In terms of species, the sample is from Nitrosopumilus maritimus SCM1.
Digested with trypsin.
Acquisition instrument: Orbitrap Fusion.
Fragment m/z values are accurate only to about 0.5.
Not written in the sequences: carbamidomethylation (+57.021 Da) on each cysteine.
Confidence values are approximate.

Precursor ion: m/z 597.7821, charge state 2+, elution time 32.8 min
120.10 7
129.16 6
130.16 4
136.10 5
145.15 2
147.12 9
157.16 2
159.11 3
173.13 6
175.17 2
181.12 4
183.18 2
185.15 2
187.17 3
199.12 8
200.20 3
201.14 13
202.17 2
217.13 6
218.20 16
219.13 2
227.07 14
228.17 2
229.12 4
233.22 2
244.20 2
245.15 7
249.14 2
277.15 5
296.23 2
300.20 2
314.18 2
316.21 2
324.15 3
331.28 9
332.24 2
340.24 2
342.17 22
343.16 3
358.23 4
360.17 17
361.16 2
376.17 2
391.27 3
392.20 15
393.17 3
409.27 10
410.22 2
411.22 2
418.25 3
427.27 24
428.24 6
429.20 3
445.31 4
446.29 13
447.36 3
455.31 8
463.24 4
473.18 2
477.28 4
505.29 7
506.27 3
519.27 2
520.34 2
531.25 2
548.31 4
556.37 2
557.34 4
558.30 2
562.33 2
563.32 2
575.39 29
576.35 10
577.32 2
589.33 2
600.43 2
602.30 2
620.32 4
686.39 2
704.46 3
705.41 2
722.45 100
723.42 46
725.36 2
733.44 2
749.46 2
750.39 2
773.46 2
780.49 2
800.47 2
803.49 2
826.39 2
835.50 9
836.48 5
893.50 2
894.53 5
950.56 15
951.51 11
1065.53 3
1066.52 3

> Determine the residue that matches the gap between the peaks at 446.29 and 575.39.
Gap: 129.10 | Match: glutamate (E) | Residue mass: 129.04

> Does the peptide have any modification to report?
No, there is none to report.

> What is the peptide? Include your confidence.
EDDIFEDIAK
Confidence in the match: confident

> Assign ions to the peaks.
F immonium 120.10
y(1)-H2O 129.16
y(1) 147.12
y(2)-NH3 201.14
a(2) 217.13
y(2) 218.20
b(2)-H2O 227.07
b(2) 245.15
y(3) 331.28
b(3)-H2O 342.17
b(3) 360.17
b(3) M+1 361.16
y(7)-H2O²⁺ 409.27
y(7)²⁺ 418.25
a(4) 445.31
y(4) 446.29
y(4) M+1 447.36
b(4)-H2O 455.31
y(5)-H2O 557.34
y(5) 575.39
y(5) M+1 576.35
b(5) 620.32
y(6)-H2O 704.46
y(6) 722.45
y(6) M+1 723.42
b(6) 749.46
y(7) 835.50
y(8) 950.56
y(8) M+1 951.51
y(9) 1065.53